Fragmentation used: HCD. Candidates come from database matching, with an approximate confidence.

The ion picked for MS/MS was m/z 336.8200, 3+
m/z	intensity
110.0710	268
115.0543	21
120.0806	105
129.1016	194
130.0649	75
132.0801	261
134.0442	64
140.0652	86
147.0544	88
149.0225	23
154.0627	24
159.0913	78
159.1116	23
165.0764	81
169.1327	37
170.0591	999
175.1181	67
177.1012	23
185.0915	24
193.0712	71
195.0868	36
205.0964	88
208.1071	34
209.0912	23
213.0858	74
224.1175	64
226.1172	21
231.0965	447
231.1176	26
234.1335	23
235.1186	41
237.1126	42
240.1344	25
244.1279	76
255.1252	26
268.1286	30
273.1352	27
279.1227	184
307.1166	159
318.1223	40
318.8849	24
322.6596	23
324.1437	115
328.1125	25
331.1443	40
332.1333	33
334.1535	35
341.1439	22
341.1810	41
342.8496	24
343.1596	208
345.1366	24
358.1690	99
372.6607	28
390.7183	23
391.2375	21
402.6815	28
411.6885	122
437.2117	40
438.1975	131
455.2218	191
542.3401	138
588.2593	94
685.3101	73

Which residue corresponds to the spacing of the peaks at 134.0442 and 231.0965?
The peaks are 97.0523 apart, matching proline (P) with residue mass 97.0528.

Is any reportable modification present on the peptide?
No modification to report.

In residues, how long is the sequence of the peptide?
8 amino acid residues.

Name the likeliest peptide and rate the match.
WHPDKNPD - very strong

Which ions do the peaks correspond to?
134.0442: y1 | 231.0965: y2 | 345.1366: y3 | 588.2593: y5 | 685.3101: y6 | 343.1596: y6++ | 411.6885: y7++ | 324.1437: b2 | 213.0858: y2-H2O | 328.1125: y3-NH3 | 455.2218: y4-H2O | 334.1535: y6-H2O++ | 402.6815: y7-H2O++ | 331.1443: precursor-NH3+++ | 341.1810: int(PDK) | 358.1690: int(DKN) | 110.0710: immonium H | 159.0913: immonium W

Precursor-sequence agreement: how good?
Taking 336.8226 as the calculated m/z, the error equals -7.8 ppm.

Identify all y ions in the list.
y1, y2, y3, y5, y6 and y7.

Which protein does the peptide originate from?
DnaJ homolog subfamily B member 8 (DNAJB8, Q8NHS0), residues 30 to 37; it is shared, with other genes numbering 1.